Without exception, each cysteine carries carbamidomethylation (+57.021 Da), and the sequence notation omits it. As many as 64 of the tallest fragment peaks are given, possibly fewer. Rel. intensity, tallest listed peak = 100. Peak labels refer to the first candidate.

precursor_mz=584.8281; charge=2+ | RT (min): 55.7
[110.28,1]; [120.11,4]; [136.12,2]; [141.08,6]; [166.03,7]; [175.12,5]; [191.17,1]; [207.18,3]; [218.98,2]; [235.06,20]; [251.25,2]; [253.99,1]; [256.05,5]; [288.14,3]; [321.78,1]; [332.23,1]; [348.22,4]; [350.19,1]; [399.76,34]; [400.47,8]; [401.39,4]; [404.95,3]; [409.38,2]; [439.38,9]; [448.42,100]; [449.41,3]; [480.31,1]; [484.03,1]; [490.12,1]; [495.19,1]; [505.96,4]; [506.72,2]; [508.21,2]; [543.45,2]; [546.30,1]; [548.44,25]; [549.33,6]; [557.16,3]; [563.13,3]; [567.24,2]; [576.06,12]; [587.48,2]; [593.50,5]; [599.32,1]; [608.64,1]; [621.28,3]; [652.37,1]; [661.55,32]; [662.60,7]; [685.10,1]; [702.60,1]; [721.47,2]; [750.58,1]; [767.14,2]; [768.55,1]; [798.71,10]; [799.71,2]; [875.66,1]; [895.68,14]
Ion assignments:
175.12 y1
288.14 y2
548.44 y4
661.55 y5
798.71 y6
399.76 y6²⁺
895.68 y7
448.42 y7²⁺
505.96 y8²⁺
508.21 b5
621.28 b6
141.08 b2-H2O
256.05 b3-H2O
593.50 a6
576.06 prec-H2O²⁺
120.11 imm. F
549.33 y4 isotope
662.60 y5 isotope
799.71 y6 isotope
Candidates, best first:
  GTDPHIFLIR | near certain, 99%
Mods: none | Formula: C54H85N15O14 | Error: +1.4 ppm | Share of listed intensity explained: 72% | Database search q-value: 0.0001 | Precursor neutral mass: 1167.642 Da

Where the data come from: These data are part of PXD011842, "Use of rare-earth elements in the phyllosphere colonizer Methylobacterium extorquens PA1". Origin (species): Methylorubrum extorquens PA1. Proteins were proteolysed with trypsin. These are HCD spectra acquired on Orbitrap Fusion. Fragment tolerance: 0.5 m/z.